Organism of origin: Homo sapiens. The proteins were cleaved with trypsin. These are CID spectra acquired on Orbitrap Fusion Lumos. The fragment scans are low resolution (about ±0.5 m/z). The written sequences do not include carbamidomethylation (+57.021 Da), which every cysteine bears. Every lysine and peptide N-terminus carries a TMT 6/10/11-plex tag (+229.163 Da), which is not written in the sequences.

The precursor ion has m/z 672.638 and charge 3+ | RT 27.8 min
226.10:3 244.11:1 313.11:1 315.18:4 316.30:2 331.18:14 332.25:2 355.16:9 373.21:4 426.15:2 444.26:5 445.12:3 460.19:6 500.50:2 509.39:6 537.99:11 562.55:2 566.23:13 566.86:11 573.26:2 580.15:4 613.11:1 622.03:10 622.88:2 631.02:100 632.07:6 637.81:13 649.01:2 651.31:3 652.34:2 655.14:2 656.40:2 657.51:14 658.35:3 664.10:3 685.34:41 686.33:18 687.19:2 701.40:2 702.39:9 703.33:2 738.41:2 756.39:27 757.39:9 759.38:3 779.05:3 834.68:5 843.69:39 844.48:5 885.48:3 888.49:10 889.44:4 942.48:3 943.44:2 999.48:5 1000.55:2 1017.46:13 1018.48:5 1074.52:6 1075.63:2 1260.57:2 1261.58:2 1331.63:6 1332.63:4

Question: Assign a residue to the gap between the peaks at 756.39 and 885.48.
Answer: Gap of 129.09 observed, consistent with residue mass 129.04 for glutamate (E).

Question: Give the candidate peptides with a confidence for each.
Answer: {"TADNAGEEGGEAPQEPQS": "99%"}

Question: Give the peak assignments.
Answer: 331.18 (y3); 460.19 (y4); 537.99 (b9++); 566.23 (b10++); 622.03 (b11-H2O++); 631.02 (b11++); 657.51 (b12-H2O++); 685.34 (y6); 686.33 (y6 M+1); 702.39 (b5); 703.33 (b5 M+1); 738.41 (y7-H2O); 756.39 (y7); 757.39 (y7 M+1); 759.38 (b6); 779.05 (b14++); 843.69 (b15++); 885.48 (y8); 888.49 (b7); 889.44 (b7 M+1); 942.48 (y9); 943.44 (y9 M+1); 1017.46 (b8); 1018.48 (b8 M+1); 1074.52 (b9); 1075.63 (b9 M+1); 1260.57 (b11); 1261.58 (b11 M+1); 1331.63 (b12); 1332.63 (b12 M+1)

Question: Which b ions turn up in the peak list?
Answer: b5, b6, b7, b8, b9, b10, b11, b12, b14 and b15.

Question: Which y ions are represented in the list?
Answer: y3, y4, y6, y7, y8 and y9.

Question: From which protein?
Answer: 14-3-3 protein sigma (SFN, P31947), residues 231 to 248.

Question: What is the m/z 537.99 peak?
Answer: The m/z 537.99 peak is b9++, meaning the first 9 residues (TADNAGEEG), charge 2+.